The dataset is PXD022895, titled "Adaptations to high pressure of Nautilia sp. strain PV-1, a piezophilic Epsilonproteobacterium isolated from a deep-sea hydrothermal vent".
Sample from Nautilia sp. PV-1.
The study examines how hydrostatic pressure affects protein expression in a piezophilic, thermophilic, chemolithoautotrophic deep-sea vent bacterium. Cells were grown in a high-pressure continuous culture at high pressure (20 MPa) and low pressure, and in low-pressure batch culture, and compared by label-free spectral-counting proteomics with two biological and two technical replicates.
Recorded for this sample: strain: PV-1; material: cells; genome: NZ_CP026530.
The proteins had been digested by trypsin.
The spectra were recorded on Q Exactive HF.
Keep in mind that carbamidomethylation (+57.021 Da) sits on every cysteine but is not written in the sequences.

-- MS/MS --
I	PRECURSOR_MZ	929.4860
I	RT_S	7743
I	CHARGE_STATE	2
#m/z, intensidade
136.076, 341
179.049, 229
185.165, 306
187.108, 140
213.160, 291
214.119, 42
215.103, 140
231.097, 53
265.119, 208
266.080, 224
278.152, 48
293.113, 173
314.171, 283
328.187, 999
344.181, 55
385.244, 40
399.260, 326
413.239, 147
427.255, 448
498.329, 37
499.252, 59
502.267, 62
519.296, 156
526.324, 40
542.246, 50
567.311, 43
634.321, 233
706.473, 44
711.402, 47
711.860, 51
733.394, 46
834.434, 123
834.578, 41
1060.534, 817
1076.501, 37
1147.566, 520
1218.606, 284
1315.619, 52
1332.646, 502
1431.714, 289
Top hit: IVDVVNASPETVDQLMK (0.99)
Precursor mass error: +1.1 ppm
Explained intensity: 81%
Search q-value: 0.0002
From protein: Small ribosomal subunit protein uS10 (rpsJ, B9L6N4)
Protein positions: 71-87
Observed mass: 1856.957 Da
Residues whose order the peaks leave open: I1-V2, P9-E10, Q14-L15, M16-K17
Fragment assignments: 185.165 = a2+; 187.108 = internal VD-CO; 213.160 = b2+; 214.119 = internal VN; 215.103 = internal VD; 231.097 = internal ET; 278.152 = y2+; 314.171 = internal VDV; 328.187 = b3+; 399.260 = a4+; 413.239 = internal VDVV; 427.255 = b4+; 498.329 = a5+; 502.267 = y4-NH3+; 519.296 = y4+; 526.324 = b5+; 542.246 = internal PETVD; 634.321 = y5+; 711.402 = b7+; 733.394 = y6+; 834.434 = y7+; 1060.534 = y9+; 1147.566 = y10+; 1218.606 = y11+; 1315.619 = y12-NH3+; 1332.646 = y12+; 1431.714 = y13+